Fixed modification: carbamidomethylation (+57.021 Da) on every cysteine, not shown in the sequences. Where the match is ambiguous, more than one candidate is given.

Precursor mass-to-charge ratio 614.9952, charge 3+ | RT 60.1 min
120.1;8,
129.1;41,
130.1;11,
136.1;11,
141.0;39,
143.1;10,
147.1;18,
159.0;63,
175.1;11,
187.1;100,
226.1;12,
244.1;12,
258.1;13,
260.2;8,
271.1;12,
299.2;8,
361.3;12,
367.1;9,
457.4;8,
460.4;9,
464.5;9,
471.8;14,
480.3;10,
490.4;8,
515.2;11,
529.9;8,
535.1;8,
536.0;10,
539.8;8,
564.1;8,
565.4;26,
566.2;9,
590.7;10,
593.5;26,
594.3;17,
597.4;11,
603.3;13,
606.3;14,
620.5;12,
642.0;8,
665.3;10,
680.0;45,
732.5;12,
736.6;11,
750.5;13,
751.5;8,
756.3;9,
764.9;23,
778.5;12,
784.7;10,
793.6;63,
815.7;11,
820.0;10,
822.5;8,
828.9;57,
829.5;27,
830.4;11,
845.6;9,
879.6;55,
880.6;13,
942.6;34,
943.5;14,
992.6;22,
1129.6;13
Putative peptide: GEAGGITQHIGAYQVTLK
Match confidence: very strong, 99%
Mods: none | Formula: C81H131N23O26 | Calculated monoisotopic mass: 1841.9636 Da | Precursor error: +0.1 ppm | Cleavages seen: 13 of 17 | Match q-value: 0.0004 | Neutral mass: 1841.964 Da
Matched peaks:
b2 187.1
a2 159.0
y15²⁺ 793.6
y16²⁺ 828.9
y8 879.6
y12²⁺ 680.0
y1-H2O 129.1
y10²⁺ 565.4
y14²⁺ 764.9
y9 992.6
y1 147.1
y8 M+1 880.6
b3 258.1
y10 1129.6
y3 361.3
y13²⁺ 736.6
Imm-Y 136.1
y4 460.4
y7 822.5
y2 260.2
a6 457.4

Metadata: Organisms in this study: Rhizobium sp. Leaf68 and Sphingomonas sp. Leaf257. Digestion was done with trypsin. How were the spectra acquired? On Orbitrap Fusion, using HCD. Fragment tolerance: 0.5 m/z.